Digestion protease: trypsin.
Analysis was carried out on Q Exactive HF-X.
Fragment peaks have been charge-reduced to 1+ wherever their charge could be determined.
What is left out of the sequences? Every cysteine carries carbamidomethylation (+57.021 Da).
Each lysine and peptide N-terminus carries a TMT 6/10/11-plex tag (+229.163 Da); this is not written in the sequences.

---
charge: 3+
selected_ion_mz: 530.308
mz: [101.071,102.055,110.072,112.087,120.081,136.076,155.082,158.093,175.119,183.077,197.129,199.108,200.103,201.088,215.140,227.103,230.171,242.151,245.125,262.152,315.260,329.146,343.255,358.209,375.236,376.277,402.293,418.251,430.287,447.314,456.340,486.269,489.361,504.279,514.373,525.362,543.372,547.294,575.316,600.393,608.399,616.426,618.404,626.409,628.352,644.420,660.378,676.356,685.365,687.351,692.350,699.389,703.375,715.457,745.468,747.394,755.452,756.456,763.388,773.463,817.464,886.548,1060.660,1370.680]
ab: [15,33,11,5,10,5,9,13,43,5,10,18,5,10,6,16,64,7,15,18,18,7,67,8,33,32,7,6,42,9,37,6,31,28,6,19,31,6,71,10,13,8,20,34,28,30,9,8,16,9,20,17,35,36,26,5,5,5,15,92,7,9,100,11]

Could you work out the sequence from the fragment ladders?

For the precursor at m/z 530.308 in charge state 3+, the neutral mass is 1587.902 Da.

From a start of water plus a proton (19.018), the y ions read from the C-terminal end:
y1 175.119: +156.101 = R
y2 262.152: +87.033 = S
y3 375.236: +113.084 = L/I
y4 504.279: +129.043 = E
y5 575.316: +71.037 = A
y6 703.375: +128.059 = Q
End of the y ladder to MH+: 885.53 = a stretch that the mass alone does not identify

We read the b series from the N-terminus, starting from a proton (1.007):
b1 343.255: +342.248 = L/I with the terminal +229.16
b2 456.340: +113.085 = L/I
b3 543.372: +87.032 = S
b4 644.420: +101.048 = T
b5 773.463: +129.043 = E
b6 886.548: +113.085 = L/I

Peptide match LLSTELQAELSR; calc. mass 1587.903 Da. Caveat: nothing in these steps tells L from I.

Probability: 0.99
Identified fragments:
immonium Q: 101.071
immonium E: 102.055
immonium R-NH3: 112.087
y1-NH3: 158.093
y1: 175.119
int AE-H2O: 183.077
int QA: 200.103
int AE: 201.088
whole tag: 230.171
int LQ: 242.151
y2-NH3: 245.125
y2: 262.152
a1: 315.260
int QAE: 329.146
b1: 343.255
y3-NH3: 358.209
y3: 375.236
b2: 456.340
y4-H2O: 486.269
y4: 504.279
b3-H2O: 525.362
b3: 543.372
y5: 575.316
a4: 616.426
b4-H2O: 626.409
b4: 644.420
y6-H2O: 685.365
y6: 703.375
a5: 745.468
b5-H2O: 755.452
b5: 773.463
b6: 886.548